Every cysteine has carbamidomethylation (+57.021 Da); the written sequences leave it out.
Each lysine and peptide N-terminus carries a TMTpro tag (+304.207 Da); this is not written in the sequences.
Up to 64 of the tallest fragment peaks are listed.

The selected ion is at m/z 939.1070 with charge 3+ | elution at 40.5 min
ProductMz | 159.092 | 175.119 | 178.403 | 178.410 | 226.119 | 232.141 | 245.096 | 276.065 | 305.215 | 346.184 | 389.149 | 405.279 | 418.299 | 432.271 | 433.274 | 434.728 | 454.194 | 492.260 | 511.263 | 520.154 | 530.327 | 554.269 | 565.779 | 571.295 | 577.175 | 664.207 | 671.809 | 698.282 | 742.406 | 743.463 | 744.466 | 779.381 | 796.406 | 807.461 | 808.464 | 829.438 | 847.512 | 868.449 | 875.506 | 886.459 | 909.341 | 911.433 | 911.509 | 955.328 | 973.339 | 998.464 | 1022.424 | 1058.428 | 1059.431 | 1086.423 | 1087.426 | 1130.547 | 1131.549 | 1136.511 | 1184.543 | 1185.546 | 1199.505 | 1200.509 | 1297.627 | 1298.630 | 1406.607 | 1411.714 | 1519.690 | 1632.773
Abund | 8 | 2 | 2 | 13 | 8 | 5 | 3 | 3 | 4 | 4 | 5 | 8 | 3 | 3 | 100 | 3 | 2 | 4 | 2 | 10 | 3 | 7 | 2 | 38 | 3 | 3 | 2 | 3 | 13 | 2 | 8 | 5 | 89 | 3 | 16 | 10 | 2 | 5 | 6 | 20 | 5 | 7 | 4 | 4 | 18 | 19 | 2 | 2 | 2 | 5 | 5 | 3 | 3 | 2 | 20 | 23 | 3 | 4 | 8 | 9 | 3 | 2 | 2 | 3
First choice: QPPDSGPM(+15.99)CDLLWSDPQPQNGR
Probability: 0.99
Mods: oxidation on M8 | Theoretical neutral mass: 2814.3026 Da | Precursor error: -1.2 ppm | Bond coverage: 15 of 21 | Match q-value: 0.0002 | Source protein: Serine/threonine-protein phosphatase 5 (PPP5C, P53041) | Protein's organism: Homo sapiens | Measured neutral mass: 2814.299 Da | Order not fixed by the main ion series: P3-D4, P7-M8, C9-L11, P16-Q17, P18-Q19
Matched peaks:
159.092	imm W
175.119	y1
226.119	int(PQ)
232.141	y2
245.096	int(PM(+15.99))
276.065	int(CD)
305.215	cleaved tag
346.184	y3
389.149	int(CDL)
405.279	a1
433.274	b1
454.194	int(PPDSG)
520.154	int(PM(+15.99)CD)
530.327	b2
554.269	y5-NH3
571.295	y5
742.406	b4
779.381	y7-NH3
796.406	y7
829.438	b5
868.449	b6-H2O
886.459	b6
911.433	y8
998.464	y9
1130.547	b8
1131.549	b8 iso1
1184.543	y10
1185.546	y10 iso1
1297.627	y11
1298.630	y11 iso1

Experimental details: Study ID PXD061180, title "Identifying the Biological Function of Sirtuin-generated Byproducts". The biological source of the sample is Homo sapiens. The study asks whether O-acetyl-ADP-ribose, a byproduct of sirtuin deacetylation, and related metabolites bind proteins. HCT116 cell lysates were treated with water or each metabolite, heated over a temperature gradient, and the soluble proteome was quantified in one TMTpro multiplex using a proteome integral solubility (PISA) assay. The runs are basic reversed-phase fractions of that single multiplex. Conditions of this sample: strain: HCT116; material: cell lysate; extract: soluble fraction after 48-58 °C heat gradient; multiplexed treatments: water control, O-acetyl-ADP-ribose, ADP-ribose, nicotinamide, NAD, AMP (1 mM each). Enzyme used for proteolysis: trypsin. Mass spectrometer Orbitrap Fusion Lumos, fragmentation HCD.